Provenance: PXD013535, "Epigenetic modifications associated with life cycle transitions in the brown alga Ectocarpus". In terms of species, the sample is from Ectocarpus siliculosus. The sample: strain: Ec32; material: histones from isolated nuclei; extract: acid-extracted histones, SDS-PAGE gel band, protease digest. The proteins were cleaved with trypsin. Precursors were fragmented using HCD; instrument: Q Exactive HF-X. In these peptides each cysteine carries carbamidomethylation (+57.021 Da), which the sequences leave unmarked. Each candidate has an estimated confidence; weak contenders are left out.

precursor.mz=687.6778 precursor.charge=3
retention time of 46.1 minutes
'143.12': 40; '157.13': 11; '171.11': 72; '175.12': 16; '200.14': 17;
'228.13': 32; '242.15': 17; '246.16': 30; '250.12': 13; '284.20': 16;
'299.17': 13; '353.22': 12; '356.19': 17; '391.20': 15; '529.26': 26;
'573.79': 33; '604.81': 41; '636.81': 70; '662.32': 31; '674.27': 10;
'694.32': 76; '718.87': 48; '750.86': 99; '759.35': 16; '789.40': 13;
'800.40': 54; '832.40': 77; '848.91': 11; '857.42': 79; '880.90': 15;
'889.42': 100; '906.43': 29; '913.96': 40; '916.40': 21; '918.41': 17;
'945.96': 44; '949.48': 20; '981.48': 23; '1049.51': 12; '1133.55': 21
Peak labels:
175.12 → y1 +R
246.16 → y2 +A
529.26 → y9(2+)
636.81 → y11(2+) +SQ
694.32 → y12(2+) +D
750.86 → y13(2+) +L
832.40 → y14(2+) +Y
889.42 → y15(2+) +N
945.96 → y16(2+) +L
981.48 → y17(2+) +A
171.11 → b2 +VA
284.20 → b3 +L
604.81 → y11-64(2+)
662.32 → y12-64(2+)
718.87 → y13-64(2+)
800.40 → y14-64(2+)
857.42 → y15-64(2+)
880.90 → y15-17(2+)
913.96 → y16-64(2+)
949.48 → y17-64(2+)
143.12 → a2
200.14 → int LN-28
228.13 → int LN
299.17 → int ALN
391.20 → int LNY
Putative peptide: VALNYLDSQPRPGQM[Oxidation]EAR [99%]
Chemical formula: C87H141N27O29S; Theoretical neutral mass: 2060.0109 Da; Precursor error: +0.3 ppm; From protein: Mannitol 1-phosphate dehydrogenase (MPDH1, D7FMJ8); Order taken from the database: S8-Q9, P10-E16
Probable co-eluting peptide: LQNIFTMGHGTR, charge 2, m/z 687.85; its peaks: b2 242.15, b3 356.19, y7 759.35, y8 906.43, y10 1133.55